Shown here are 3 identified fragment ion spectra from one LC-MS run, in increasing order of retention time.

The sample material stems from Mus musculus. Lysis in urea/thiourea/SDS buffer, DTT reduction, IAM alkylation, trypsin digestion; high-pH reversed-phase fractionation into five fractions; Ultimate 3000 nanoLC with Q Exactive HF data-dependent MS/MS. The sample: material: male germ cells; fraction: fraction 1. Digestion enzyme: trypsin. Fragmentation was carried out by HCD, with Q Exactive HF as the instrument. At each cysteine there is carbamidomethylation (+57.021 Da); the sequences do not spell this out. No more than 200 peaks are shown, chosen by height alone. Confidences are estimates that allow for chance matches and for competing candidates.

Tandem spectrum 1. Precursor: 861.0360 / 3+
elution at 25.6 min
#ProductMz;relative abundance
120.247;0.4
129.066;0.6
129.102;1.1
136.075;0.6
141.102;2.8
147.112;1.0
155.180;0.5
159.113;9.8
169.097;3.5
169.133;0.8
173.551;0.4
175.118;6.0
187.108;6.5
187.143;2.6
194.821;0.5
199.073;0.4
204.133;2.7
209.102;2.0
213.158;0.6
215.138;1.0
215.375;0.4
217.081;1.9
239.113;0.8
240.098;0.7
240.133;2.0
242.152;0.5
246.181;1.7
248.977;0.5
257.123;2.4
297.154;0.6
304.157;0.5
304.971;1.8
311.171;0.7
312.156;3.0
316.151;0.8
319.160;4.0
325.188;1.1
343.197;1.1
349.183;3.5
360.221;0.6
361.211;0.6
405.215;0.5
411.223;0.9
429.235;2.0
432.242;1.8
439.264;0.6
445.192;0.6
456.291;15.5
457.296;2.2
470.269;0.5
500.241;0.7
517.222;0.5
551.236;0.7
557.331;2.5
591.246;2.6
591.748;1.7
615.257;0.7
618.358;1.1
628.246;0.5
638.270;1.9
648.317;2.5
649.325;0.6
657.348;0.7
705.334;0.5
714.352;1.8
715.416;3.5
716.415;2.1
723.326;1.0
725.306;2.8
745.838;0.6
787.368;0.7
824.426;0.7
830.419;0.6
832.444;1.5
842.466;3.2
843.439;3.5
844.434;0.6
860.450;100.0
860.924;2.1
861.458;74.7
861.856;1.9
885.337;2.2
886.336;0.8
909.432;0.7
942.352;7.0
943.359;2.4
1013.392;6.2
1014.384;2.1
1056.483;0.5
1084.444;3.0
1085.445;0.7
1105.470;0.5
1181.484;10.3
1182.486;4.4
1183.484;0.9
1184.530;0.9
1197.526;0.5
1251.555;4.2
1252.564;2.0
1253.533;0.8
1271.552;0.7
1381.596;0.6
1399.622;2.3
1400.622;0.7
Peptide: SVESQGAIHGSMSQPAAGCSSSDSSR with an M+1 precursor [99%]
Peaks accounted for: 175.118 (y1 +R), 349.183 (y3 +SS), 551.236 (y5 +SD), 638.270 (y6 +S), 725.306 (y7 +S), 885.337 (y8 +C), 942.352 (y9 +G), 1013.392 (y10 +A), 1084.444 (y11 +A), 1181.484 (y12 +P), 591.246 (y12^2), 187.108 (b2 +SV), 316.151 (b3 +E), 909.432 (b9), 1184.530 (b12 +GSM), 1271.552 (b13 +S), 1399.622 (b14 +Q), 169.097 (b2-H2O), 1253.533 (b13-H2O), 1381.596 (b14-H2O), 159.113 (a2), 129.066 (internal GA), 199.073 (internal ES-H2O), 217.081 (internal ES), 240.133 (internal PAA), 242.152 (internal GAI), 257.123 (internal QGA), 297.154 (internal QPA), 591.748 (y12^2+i), 886.336 (y8+i), 943.359 (y9+i), 1085.445 (y11+i), 1182.486 (y12+i), 1183.484 (y12+2i), 1400.622 (b14+i)

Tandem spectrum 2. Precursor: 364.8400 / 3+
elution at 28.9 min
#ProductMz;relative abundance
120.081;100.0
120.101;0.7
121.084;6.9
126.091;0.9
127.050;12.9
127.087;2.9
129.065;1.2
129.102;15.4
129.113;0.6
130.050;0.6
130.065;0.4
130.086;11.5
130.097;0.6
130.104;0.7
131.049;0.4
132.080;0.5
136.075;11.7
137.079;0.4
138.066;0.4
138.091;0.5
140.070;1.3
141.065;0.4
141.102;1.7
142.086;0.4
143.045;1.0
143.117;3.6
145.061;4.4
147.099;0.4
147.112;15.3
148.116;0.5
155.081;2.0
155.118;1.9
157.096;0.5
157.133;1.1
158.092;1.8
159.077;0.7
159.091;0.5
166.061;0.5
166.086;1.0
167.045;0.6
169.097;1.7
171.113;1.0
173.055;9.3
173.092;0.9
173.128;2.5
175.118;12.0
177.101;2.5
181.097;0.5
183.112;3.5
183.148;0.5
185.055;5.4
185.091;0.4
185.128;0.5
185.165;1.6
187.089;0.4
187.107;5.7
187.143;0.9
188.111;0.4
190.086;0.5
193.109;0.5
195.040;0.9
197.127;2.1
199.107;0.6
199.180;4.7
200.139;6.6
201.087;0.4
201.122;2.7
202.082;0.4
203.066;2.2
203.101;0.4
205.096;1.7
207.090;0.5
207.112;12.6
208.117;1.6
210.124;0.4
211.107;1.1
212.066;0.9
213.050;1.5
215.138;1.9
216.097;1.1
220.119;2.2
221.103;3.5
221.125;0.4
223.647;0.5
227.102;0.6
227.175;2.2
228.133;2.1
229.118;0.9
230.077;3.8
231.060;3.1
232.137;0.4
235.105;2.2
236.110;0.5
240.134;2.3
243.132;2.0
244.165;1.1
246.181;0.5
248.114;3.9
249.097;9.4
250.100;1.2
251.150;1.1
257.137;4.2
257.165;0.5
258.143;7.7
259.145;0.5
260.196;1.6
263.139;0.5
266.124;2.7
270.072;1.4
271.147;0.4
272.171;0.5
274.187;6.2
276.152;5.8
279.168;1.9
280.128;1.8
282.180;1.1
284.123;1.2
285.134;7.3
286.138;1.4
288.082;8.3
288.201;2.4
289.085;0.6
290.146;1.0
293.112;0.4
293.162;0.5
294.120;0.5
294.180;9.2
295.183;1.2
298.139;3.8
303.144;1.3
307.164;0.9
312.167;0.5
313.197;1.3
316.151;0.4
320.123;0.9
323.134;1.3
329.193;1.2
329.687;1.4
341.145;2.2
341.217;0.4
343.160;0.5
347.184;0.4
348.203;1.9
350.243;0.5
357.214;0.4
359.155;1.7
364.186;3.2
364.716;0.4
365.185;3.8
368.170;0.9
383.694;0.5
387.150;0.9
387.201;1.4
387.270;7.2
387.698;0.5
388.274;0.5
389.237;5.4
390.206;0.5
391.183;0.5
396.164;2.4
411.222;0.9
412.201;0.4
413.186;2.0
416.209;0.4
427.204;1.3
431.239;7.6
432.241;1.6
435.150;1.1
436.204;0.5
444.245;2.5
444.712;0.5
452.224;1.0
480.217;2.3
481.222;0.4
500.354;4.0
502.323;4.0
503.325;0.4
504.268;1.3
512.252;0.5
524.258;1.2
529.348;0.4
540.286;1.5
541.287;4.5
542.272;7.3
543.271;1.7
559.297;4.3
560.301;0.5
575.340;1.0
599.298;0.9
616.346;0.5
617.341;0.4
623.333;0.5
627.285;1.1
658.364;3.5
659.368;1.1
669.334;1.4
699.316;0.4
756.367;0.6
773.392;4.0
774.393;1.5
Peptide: FGN[Deamidated]DVQHFK [98%]
Peaks accounted for: 147.112 (y1 +K), 294.180 (y2 +F), 431.239 (y3 +H), 559.297 (y4 +Q), 658.364 (y5 +V), 329.687 (y5^2), 773.392 (y6 +D), 387.201 (y6^2), 444.712 (y7^2 +N[Deamidated]), 205.096 (b2 +FG), 320.123 (b3 +N[Deamidated]), 435.150 (b4 +D), 129.102 (y1-H2O), 130.086 (y1-NH3), 541.287 (y4-H2O), 542.272 (y4-NH3), 756.367 (y6-NH3), 436.204 (y7-NH3^2), 177.101 (a2), 288.082 (internal GN[Deamidated]D), 343.160 (internal DVQ), 387.150 (internal GN[Deamidated]DV), 480.217 (internal DVQH), 120.081 (Imm-F), 121.084 (Imm-F+i), 148.116 (y1+i), 289.085 (internal GN[Deamidated]D+i), 295.183 (y2+i), 432.241 (y3+i), 481.222 (internal DVQH+i), 543.271 (y4-NH3+i), 560.301 (y4+i), 659.368 (y5+i), 774.393 (y6+i)

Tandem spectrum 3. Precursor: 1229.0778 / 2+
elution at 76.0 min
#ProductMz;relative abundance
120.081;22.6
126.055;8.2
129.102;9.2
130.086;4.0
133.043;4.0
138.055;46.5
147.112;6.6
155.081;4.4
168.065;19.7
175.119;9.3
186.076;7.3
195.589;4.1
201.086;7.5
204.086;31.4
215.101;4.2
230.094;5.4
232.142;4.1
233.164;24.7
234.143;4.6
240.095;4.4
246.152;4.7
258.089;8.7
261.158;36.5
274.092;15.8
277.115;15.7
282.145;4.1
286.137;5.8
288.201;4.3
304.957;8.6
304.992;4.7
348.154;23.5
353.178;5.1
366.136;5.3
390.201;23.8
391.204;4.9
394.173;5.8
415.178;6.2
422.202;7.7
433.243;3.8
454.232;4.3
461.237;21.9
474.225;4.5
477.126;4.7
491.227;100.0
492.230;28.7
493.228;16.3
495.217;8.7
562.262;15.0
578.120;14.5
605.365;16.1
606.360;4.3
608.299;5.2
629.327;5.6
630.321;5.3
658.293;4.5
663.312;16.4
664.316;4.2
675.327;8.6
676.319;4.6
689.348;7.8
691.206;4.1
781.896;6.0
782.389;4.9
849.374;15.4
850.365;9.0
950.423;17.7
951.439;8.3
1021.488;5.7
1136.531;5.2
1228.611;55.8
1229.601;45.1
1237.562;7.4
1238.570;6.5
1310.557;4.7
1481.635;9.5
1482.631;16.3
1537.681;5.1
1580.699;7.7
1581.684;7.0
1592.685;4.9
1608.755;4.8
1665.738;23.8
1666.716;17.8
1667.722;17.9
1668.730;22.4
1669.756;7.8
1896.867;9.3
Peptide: LFEAVDLSVDESSLTGETAPCSK with an M+2 precursor [99%]
Peaks accounted for: 147.112 (y1 +K), 234.143 (y2 +S), 394.173 (y3 +C), 491.227 (y4 +P), 562.262 (y5 +A), 663.312 (y6 +T), 849.374 (y8 +GE), 950.423 (y9 +T), 1237.562 (y12 +SSL), 1481.635 (y14 +DE), 1580.699 (y15 +V), 261.158 (b2 +LF), 390.201 (b3 +E), 461.237 (b4 +A), 675.327 (b6 +VD), 129.102 (y1-H2O), 130.086 (y1-NH3), 233.164 (a2), 433.243 (a4), 286.137 (internal AVD), 348.154 (internal FEA), 415.178 (internal EAVD), 120.081 (Imm-F), 133.043 (Imm-C(cam)), 391.204 (b3+i), 492.230 (y4+i), 664.316 (y6+i), 1238.570 (y12+i), 1482.631 (y14+i)